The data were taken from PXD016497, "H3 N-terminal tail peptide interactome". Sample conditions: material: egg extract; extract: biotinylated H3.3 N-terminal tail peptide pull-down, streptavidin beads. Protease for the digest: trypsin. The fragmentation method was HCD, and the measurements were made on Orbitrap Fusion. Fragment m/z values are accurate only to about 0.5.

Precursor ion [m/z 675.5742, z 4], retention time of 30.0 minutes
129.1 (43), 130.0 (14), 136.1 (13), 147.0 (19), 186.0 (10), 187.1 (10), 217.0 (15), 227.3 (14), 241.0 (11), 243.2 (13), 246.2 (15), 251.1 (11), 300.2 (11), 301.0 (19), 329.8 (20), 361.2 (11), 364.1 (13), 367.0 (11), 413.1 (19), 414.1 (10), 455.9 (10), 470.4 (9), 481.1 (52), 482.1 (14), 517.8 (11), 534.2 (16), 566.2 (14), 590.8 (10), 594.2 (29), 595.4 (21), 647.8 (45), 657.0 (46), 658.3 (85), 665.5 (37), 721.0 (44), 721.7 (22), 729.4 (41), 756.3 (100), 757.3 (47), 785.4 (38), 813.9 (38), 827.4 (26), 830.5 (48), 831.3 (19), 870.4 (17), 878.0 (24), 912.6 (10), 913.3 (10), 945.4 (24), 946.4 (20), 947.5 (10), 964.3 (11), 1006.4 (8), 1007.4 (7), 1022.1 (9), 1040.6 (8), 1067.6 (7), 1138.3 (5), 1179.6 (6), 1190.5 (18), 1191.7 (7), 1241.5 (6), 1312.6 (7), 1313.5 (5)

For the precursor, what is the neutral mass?
Multiplying (m/z − 1.00728) by 4 gives a neutral mass of 2698.268 Da.

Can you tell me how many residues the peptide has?
25 amino acid residues.

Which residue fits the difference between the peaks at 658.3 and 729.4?
The gap comes to 71.1. The residue that fits is alanine (A), residue mass 71.0.

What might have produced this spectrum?
  DESIRVTHESSAQEGQSEAPSIDVK: firm, 99%

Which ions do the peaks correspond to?
ion	m/z
y1-H2O	129.1
y1	147.0
a2	217.0
y2	246.2
b5 2+	301.0
y6 2+	329.8
y3	361.2
b13 3+	481.1
b9 2+	534.2
b12-H2O 2+	647.8
b12 2+	657.0
y6	658.3
b13 2+	721.0
y7	729.4
b14 2+	785.4
b15 2+	813.9
b16 2+	878.0
b17-H2O 2+	912.6
y9	945.4
b9	1067.6
b11	1241.5
b12	1312.6
b12 isotope	1313.5